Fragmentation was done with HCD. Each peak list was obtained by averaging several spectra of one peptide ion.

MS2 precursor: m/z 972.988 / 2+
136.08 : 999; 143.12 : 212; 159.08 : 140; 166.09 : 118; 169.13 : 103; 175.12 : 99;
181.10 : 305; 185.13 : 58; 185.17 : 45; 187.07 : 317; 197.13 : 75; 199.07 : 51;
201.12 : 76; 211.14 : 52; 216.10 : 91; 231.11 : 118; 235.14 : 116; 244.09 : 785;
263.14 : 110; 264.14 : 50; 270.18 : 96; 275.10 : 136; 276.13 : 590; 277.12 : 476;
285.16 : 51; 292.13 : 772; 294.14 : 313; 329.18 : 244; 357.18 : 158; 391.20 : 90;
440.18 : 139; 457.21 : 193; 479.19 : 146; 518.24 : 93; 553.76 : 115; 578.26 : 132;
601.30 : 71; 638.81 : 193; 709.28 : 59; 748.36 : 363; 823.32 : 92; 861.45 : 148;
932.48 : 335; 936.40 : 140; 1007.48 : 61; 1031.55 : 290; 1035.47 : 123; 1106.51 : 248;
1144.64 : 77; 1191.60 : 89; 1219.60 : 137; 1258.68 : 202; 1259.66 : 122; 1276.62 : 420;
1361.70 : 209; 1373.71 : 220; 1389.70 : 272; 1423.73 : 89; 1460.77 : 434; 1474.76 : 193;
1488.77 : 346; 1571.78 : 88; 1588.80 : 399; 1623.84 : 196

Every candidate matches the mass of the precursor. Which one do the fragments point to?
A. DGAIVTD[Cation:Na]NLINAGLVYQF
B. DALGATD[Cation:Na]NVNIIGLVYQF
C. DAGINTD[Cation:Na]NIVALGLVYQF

Best fit: C
The number of matched b and y ions is 10 for A, 11 for B and 18 for C.

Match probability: 99%
Peak annotations: 136.08 = imm Y | 159.08 = a2 | 166.09 = y1 | 185.13 = AL internal | 187.07 = b2 | 216.10 = a3 | 235.14 = VY-CO internal | 244.09 = b3 | 263.14 = VY internal | 264.14 = YQ-CO internal | 270.18 = GLV internal | 276.13 = y2-H2O | 277.12 = y2-NH3 | 285.16 = GIN internal | 292.13 = YQ internal | 294.14 = y2 | 329.18 = a4 | 357.18 = b4 | 391.20 = VYQ internal | 440.18 = y3-NH3 | 457.21 = y3 | 709.28 = b7 | 823.32 = b8 | 936.40 = b9 | 1007.48 = a10 | 1035.47 = b10 | 1106.51 = b11 | 1191.60 = a12 | 1219.60 = b12 | 1276.62 = b13 | 1361.70 = a14 | 1373.71 = y12 | 1389.70 = b14 | 1460.77 = a15 | 1474.76 = y13 | 1488.77 = b15 | 1571.78 = y14-NH3 | 1588.80 = y14